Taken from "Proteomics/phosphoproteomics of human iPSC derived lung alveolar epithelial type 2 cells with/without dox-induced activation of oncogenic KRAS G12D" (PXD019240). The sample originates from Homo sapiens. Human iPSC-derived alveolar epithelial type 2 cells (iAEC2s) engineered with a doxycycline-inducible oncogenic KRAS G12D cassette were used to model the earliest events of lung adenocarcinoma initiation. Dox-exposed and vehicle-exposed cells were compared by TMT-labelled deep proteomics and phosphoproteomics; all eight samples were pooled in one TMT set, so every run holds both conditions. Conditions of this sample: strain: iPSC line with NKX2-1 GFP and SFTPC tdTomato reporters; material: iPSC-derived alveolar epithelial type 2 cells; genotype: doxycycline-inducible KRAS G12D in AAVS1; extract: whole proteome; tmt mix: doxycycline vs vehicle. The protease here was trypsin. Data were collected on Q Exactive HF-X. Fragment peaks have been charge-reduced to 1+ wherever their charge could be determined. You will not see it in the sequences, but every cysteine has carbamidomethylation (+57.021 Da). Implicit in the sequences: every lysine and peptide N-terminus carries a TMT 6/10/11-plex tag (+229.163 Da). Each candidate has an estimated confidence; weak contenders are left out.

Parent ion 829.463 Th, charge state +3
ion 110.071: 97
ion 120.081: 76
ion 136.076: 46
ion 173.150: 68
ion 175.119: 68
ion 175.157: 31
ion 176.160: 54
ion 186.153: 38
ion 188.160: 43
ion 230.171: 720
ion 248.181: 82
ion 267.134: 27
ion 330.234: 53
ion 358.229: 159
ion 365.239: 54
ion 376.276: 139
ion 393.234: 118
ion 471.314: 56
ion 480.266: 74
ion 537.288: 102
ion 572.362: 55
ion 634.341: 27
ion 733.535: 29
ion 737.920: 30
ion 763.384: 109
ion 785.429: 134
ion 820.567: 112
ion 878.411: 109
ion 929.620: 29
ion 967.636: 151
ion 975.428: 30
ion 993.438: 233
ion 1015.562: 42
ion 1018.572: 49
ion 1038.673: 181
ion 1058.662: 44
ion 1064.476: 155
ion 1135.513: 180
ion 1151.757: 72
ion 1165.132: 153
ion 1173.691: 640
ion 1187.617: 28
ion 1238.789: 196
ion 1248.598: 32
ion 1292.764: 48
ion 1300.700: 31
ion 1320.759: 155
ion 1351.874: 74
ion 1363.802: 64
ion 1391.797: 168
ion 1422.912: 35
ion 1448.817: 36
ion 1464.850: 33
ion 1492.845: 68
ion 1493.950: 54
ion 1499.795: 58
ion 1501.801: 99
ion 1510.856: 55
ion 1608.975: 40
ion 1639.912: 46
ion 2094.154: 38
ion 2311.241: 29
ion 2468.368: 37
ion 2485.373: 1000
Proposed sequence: YSGPEDDAAISLAFSKK (prob. 0.99)
Modified residues: only the fixed ones; Formula: C104[13C]12H183N22[15N]3O34; Backbone bonds with an ion: 16 of 16; Protein match: DNA topoisomerase 2-alpha (TOP2A, P11388); Measured neutral mass: 2485.367 Da
Marked peaks:
230.171 tag ion
993.438 b7
1238.789 y7
1038.673 y5
1135.513 b9
1064.476 b8
967.636 y4
376.276 y1
393.234 b1
820.567 y3
878.411 b6
763.384 b5
537.288 b3
120.081 imm(F)
480.266 b2
1351.874 y8
1151.757 y6
365.239 a1
1493.950 y10
136.076 imm(Y)
1608.975 y11
2094.154 y16
1422.912 y9
1248.598 b10
975.428 b7-H2O
733.535 y2
634.341 b4